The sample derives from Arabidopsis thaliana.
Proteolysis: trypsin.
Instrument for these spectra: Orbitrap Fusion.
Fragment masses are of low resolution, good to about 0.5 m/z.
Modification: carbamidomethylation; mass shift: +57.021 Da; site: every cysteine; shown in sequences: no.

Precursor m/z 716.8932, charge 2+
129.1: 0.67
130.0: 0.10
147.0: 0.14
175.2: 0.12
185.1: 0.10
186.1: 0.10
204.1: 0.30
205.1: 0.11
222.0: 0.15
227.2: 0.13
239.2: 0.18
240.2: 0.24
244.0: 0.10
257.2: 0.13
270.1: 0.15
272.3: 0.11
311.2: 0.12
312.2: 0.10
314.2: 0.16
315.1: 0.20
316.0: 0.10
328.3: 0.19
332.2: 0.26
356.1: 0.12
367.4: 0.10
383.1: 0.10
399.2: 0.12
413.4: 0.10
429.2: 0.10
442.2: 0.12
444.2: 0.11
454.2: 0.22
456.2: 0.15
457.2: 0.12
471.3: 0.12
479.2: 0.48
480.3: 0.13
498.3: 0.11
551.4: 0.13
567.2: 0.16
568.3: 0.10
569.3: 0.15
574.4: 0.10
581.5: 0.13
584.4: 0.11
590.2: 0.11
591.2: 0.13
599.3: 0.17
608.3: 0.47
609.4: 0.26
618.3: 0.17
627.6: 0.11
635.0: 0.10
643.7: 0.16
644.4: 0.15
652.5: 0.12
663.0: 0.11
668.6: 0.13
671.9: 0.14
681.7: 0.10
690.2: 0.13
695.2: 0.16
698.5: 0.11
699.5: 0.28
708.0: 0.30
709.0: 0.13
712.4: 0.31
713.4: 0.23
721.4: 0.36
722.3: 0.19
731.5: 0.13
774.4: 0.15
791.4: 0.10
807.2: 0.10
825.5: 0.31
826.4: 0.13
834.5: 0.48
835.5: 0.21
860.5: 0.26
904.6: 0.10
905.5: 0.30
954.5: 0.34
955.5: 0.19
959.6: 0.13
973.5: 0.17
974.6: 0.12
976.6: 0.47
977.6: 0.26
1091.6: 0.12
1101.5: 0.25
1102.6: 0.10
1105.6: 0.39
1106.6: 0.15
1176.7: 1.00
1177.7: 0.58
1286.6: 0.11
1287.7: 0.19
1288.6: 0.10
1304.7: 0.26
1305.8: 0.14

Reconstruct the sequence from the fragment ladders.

The neutral mass is 1431.772 Da for the 2+ precursor at m/z 716.8932.

With water plus a proton (19.018) as the starting point, the y ladder from the C-terminus reads:
y1 147.0: +128.0 = K/Q
y2 204.1: +57.1 = G
y3 332.2: +128.1 = K/Q
y4 479.2: +147.0 = F
y5 608.3: +129.1 = E
y6 721.4: +113.1 = L/I
y7 834.5: +113.1 = L/I
y8 905.5: +71.0 = A
y9 976.6: +71.1 = A
y10 1105.6: +129.0 = E
y11 1176.7: +71.1 = A
y12 1304.7: +128.0 = K/Q
Interval from the last y ion to the full peptide (MH+): 128.1 = K/Q

Here is the b series, read from the N-terminus and starting from a proton (1.007):
b2 257.2: +256.2 = a mass that would fit K/Q + K/Q
b3 328.3: +71.1 = A
b4 457.2: +128.9 = E
b6 599.3: +142.1 = a mass that would fit A + A
b7 712.4: +113.1 = L/I
b8 825.5: +113.1 = L/I
b9 954.5: +129.0 = E
b10 1101.5: +147.0 = F
b12 1286.6: +185.1 = possibly A + N, or G + K/Q
From the last b ion to the whole peptide (MH+ - H2O): 128.2 = K/Q

Peptide matched to the spectrum: KQAEAALIEFQGK, computed mass 1431.772 Da. Caveat: nothing in these steps tells L from I or K from Q.

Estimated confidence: near certain, 99%
Matched peaks: y1 147.0, y2 204.1, y3 332.2, y4 479.2, y5 608.3, y6 721.4, y7 834.5, y8 905.5, y9 976.6, y10 1105.6, y11 1176.7, y12 1304.7, b2 257.2, b3 328.3, b4 457.2, b6 599.3, b7 712.4, b8 825.5, b9 954.5, b10 1101.5, b12 1286.6, y1-18 129.1, y3-17 315.1, y9-17 959.6, y12-17 1287.7, b2-18 239.2, b3-17 311.2, a4 429.2, p-18^2 708.0, y4 M+1 480.3, y6 M+1 722.3, b8 M+1 826.4, y7 M+1 835.5, b9 M+1 955.5, y9 M+1 977.6, b10 M+1 1102.6, y10 M+1 1106.6, y11 M+1 1177.7, y12-17 M+1 1288.6, y12 M+1 1305.8